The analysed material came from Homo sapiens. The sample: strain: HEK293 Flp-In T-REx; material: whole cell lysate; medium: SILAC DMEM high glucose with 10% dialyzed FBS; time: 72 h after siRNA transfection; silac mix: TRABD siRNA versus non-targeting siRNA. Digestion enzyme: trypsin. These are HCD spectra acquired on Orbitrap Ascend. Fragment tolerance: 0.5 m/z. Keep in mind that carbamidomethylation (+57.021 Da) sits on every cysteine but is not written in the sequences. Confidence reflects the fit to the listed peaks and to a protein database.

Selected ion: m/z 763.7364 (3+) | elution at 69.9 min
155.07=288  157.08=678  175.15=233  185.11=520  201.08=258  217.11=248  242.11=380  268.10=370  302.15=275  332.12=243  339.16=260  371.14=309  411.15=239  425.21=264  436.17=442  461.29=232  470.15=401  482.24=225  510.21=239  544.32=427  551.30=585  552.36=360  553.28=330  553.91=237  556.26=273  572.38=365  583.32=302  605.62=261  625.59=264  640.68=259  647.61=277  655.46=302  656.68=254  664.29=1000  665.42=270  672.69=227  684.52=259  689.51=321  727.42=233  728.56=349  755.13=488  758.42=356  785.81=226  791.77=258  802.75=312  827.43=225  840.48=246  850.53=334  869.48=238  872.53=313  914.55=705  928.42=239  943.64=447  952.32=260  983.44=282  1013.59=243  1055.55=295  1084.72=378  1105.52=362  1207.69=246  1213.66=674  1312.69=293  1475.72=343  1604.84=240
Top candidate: AITTGLQEYVEAVSFQHFIK(+8.01)
Reliability: very strong, 99%
Alternative assignments: nothing close
PTMs: a heavy SILAC label on K20
Molecular formula: C100[13C]6H161N23[15N]2O31
Calculated mass: 2288.1932 Da
Matched intensity: 29%
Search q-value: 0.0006
From protein: Translin-associated protein X (TSNAX, Q99598)
Marked peaks: 155.07 = y1, 268.10 = y2, 552.36 = y4, 827.43 = y6, 914.55 = y7, 1013.59 = y8, 1084.72 = y9, 1213.66 = y10, 1312.69 = y11, 1475.72 = y12, 1604.84 = y13, 802.75 = y13 2+, 952.32 = y16 2+, 185.11 = b2, 869.48 = b16 2+, 157.08 = a2